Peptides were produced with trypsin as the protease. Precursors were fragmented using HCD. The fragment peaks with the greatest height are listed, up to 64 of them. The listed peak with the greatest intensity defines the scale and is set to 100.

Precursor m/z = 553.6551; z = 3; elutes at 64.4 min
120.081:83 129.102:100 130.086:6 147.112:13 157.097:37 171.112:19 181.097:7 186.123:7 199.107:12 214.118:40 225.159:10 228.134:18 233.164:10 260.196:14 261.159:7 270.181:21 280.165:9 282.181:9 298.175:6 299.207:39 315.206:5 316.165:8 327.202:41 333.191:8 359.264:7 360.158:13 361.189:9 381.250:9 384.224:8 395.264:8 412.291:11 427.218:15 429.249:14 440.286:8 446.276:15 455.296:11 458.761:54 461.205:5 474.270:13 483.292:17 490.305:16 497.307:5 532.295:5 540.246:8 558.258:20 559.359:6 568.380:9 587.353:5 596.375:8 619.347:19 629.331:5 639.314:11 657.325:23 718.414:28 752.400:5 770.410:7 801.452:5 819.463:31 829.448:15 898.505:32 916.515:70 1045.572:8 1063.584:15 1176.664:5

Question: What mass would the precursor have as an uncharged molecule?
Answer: First m/z − 1.00728, then × 3: 1657.943 Da.

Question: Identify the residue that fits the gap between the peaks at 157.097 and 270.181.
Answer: The spacing comes out at 113.084. That corresponds to leucine or isoleucine (L/I), residue mass 113.084.

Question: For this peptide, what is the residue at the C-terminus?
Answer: Lysine, written K.

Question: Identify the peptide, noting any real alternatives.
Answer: GVLGGVLFPTVEMVIK (prob. 0.99)

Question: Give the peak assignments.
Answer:
120.081,immonium F
129.102,a2
130.086,y1-17
147.112,y1
157.097,b2
171.112,int(LG)
181.097,int(PT-18)
199.107,int(PT)
214.118,int(GGV)
228.134,int(LGG)
233.164,int(LF-28)
260.196,y2
261.159,int(LF)
270.181,b3
280.165,int(PTV-18)
298.175,int(PTV)
299.207,a4
327.202,b4
359.264,y3
360.158,int(VEM)
384.224,b5
427.218,int(PTVE)
455.296,a6
458.761,y8(2+)
461.205,int(TVEM)
483.292,b6
490.305,y4
532.295,y9(2+)
558.258,int(PTVEM)
568.380,a7
596.375,b7
619.347,y5
657.325,int(PTVEMV)
718.414,y6
801.452,y7-18
819.463,y7
898.505,y8-18
916.515,y8
1045.572,y9-18
1063.584,y9
1176.664,y10